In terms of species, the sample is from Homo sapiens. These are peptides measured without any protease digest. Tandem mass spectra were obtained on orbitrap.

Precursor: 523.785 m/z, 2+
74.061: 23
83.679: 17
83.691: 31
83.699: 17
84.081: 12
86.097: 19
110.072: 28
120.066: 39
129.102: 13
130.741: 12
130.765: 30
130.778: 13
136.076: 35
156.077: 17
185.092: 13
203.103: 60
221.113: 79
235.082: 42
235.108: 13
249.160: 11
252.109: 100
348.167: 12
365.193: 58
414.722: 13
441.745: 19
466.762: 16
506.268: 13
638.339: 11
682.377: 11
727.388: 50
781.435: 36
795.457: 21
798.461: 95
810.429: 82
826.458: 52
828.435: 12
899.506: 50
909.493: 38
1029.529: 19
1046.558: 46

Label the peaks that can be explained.
y1 at 120.066, y2 at 221.113, y6 at 682.377, y7 at 795.457, y8²⁺ at 466.762, b2 at 252.109, b3 at 365.193, b6 at 727.388, b7 at 826.458, y2-H2O at 203.103, b2-NH3 at 235.082, b3-NH3 at 348.167, b5-H2O at 638.339, b8-H2O at 909.493, a7 at 798.461, precursor at 1046.558, internal YA at 235.108, immonium T at 74.061, immonium K-NH3 at 84.081, immonium L/I at 86.097, immonium H at 110.072, immonium Y at 136.076

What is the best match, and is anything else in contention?
1) NHIKYAVTT - confident

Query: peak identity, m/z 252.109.
What appears at m/z 252.109 is b2, namely the first 2 residues (NH), charge 1+.

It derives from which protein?
Coatomer subunit alpha (COPA, P53621), residues 547 to 555.

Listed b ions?
b2, b3, b6 and b7.

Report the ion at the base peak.
Assignment for m/z 252.109: b2, i.e. the first 2 residues (NH), charge 1+.